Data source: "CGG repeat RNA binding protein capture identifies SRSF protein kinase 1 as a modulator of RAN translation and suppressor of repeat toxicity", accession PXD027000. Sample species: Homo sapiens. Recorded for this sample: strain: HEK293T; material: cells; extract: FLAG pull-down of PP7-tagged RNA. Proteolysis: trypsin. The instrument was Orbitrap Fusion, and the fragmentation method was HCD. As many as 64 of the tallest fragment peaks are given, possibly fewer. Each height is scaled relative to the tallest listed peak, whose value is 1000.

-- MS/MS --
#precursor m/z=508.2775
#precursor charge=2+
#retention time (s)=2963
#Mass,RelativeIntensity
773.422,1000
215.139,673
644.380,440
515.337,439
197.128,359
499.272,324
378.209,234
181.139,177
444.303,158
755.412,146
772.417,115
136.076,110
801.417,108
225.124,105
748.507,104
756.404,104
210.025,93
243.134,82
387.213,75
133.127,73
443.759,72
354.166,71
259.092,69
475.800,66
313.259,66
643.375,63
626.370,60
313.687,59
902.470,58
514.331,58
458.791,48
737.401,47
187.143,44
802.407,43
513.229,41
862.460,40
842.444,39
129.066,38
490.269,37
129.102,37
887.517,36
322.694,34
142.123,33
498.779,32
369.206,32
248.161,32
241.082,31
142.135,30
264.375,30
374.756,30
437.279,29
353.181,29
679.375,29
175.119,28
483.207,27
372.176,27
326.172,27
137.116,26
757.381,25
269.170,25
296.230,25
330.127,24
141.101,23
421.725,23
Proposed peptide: EIEEAMK(+4.03)R(+6.02) - 99%
Formula: C35[13C]6H68[2H]4N12O15S | Theoretical neutral mass: 1014.5413 Da | Error: -0.9 ppm | Bond coverage: 7 of 7 | Protein's organism: Homo sapiens | Stretches of unproven order: none
Assigned peaks: 181.139 is y1, 313.259 is y2, 444.303 is y3, 515.337 is y4, 644.380 is y5, 322.694 is y5^2, 773.422 is y6, 387.213 is y6^2, 443.759 is y7^2, 243.134 is b2, 372.176 is b3, 296.230 is y2-17, 626.370 is y5-18, 313.687 is y5-18^2, 755.412 is y6-18, 756.404 is y6-17, 378.209 is y6-18^2, 225.124 is b2-18, 354.166 is b3-18, 483.207 is b4-18, 215.139 is a2, 499.272 is precursor-18^2, 241.082 is internal-EE-18, 259.092 is internal-EE, 330.127 is internal-EEA